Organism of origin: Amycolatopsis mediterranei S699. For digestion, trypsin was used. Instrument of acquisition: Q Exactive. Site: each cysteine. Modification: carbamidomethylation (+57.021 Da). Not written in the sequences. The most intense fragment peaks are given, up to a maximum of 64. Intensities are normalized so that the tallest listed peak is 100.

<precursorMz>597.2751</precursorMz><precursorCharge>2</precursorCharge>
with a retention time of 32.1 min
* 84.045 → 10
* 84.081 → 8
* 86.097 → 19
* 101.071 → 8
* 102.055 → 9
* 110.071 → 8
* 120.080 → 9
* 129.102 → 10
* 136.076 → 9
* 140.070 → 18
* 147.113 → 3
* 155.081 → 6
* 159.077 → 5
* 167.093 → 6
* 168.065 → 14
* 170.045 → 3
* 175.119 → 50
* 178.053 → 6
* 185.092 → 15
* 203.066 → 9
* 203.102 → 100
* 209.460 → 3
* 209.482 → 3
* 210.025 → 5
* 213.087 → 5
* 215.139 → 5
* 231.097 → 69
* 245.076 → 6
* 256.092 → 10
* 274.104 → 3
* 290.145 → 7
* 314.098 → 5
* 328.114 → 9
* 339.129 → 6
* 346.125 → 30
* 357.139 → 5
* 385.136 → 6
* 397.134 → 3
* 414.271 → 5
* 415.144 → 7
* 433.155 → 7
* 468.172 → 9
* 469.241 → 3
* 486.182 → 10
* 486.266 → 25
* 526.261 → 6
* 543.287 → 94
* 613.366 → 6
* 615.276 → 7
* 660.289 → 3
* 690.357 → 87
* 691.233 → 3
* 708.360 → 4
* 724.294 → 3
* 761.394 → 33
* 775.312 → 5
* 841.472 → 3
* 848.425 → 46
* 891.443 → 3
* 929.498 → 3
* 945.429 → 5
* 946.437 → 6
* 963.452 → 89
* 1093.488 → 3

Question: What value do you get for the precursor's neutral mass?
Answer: From (m/z − 1.00728) × 2 we get 1192.536 Da.

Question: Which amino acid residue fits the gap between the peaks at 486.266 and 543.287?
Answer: A residue mass of 57.021, that of glycine (G), matches the observed gap of 57.021.

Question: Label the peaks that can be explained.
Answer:
- y(1), 175.119
- y(2), 290.145
- y(4), 486.266
- y(5), 543.287
- y(6), 690.357
- y(7), 761.394
- y(8), 848.425
- y(9), 963.452
- b(2), 231.097
- b(3), 346.125
- b(4), 433.155
- y(4)-NH3, 469.241
- y(5)-NH3, 526.261
- b(2)-H2O, 213.087
- b(3)-H2O, 328.114
- b(4)-H2O, 415.144
- b(5)-H2O, 486.182
- a(2), 203.102
- GP internal, 155.081
- SA internal, 159.077
- DS internal, 203.066
- ED internal, 245.076
- DSA-H2O internal, 256.092
- DSA internal, 274.104
- imm. E-H2O, 84.045
- imm. E, 102.055
- imm. F, 120.080

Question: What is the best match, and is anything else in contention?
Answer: TEDSAFGPVDR
Estimated confidence: 0.99
Lower-ranked matches: -

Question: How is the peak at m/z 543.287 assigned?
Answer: That's y(5) at m/z 543.287, in other words the last 5 residues (GPVDR), charge 1+.

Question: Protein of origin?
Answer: Argininosuccinate synthase (argG, A0A9R0NYJ8), residues 392 to 402.

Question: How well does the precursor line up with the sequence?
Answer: Error -0.3 ppm vs. calculated m/z 597.2753.